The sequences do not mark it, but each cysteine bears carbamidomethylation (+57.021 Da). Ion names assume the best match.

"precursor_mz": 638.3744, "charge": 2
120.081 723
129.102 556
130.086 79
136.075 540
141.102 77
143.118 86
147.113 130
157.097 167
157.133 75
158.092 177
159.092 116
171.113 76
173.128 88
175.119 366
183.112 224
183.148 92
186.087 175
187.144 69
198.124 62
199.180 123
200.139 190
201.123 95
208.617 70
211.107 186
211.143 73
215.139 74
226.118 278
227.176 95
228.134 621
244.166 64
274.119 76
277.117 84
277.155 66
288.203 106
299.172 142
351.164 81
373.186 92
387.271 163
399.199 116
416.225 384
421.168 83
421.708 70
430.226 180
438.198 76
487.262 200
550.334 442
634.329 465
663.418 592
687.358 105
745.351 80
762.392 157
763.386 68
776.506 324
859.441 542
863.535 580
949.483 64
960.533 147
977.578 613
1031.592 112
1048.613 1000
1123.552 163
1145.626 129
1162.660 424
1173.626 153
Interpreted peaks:
- 175.12: y1
- 288.20: y2
- 387.27: y3
- 550.33: y4
- 663.42: y5
- 776.51: y6
- 863.54: y7
- 977.58: y8
- 1048.61: y9
- 1162.66: y10
- 228.13: b2
- 299.17: b3
- 158.09: y1-NH3
- 1031.59: y9-NH3
- 1145.63: y10-NH3
- 211.11: b2-NH3
- 200.14: a2
- 173.13: SL-CO internal
- 183.11: SL-H2O internal
- 186.09: NA internal
- 199.18: LL-CO internal
- 201.12: SL internal
- 227.18: LL internal
- 277.16: LY internal
- 136.08: immonium Y
Suggested sequence: INANSLLYVIR
Confidence: 0.99
Next best: n/a
Chemical formula: C58H98N16O16
Mass error: -0.3 ppm
Intensity explained: 55%
Cleavages seen: 10 of 10
Stretches of unproven order: none

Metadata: Digestion protease: trypsin. MS instrument: Q Exactive HF | fragmentation: HCD.